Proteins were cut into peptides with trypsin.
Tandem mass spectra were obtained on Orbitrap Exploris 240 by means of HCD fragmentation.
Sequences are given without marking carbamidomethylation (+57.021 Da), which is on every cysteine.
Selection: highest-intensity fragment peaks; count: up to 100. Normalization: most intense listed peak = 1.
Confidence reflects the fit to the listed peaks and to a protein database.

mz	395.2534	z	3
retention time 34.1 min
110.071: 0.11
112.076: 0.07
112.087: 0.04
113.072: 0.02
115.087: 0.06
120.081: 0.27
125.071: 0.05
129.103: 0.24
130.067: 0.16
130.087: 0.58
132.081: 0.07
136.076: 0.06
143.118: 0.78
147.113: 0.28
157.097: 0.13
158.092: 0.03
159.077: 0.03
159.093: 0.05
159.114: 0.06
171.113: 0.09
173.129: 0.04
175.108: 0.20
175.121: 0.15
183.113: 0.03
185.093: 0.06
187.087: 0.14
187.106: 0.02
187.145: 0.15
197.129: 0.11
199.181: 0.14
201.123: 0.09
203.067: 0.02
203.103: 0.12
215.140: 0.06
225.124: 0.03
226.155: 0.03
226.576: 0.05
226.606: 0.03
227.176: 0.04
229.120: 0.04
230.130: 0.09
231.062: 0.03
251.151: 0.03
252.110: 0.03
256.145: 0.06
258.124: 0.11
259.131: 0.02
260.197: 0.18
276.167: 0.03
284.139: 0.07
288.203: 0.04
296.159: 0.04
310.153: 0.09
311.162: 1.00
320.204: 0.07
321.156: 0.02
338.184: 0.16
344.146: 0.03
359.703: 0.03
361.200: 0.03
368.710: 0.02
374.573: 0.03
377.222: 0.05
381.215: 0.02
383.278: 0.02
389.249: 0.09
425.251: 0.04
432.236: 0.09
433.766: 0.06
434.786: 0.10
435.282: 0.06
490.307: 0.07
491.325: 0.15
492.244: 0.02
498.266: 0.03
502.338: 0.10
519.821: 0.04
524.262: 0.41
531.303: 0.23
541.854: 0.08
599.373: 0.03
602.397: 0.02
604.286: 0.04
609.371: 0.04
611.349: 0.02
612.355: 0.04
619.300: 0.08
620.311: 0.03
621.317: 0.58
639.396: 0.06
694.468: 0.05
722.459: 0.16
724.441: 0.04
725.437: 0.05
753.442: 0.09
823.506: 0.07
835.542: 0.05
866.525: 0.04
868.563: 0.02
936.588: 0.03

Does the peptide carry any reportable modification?
None to report.

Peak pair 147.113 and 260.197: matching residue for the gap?
Here the gap is 113.084, a match for leucine or isoleucine (L/I) with its residue mass of 113.084.

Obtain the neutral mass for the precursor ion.
M = (m/z − 1.00728) × 3 = 1182.738 Da.

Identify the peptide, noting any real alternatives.
  TTLLRPIELK - firm

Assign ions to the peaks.
147.113 -> y1, 260.197 -> y2, 599.373 -> y5, 868.563 -> y7, 434.786 -> y7(2+), 491.325 -> y8(2+), 541.854 -> y9(2+), 203.103 -> b2, 129.103 -> y1-H2O, 130.087 -> y1-NH3, 185.093 -> b2-H2O, 175.108 -> a2, 389.249 -> parent-H2O(3+), 112.087 -> imm(R-NH3)
Probably mixed in: IDDIIIHVDK, 3+, precursor 394.22. Ions: 229.120 -> b2, 344.146 -> b3, 498.266 -> y4, 611.349 -> y5, 724.441 -> y6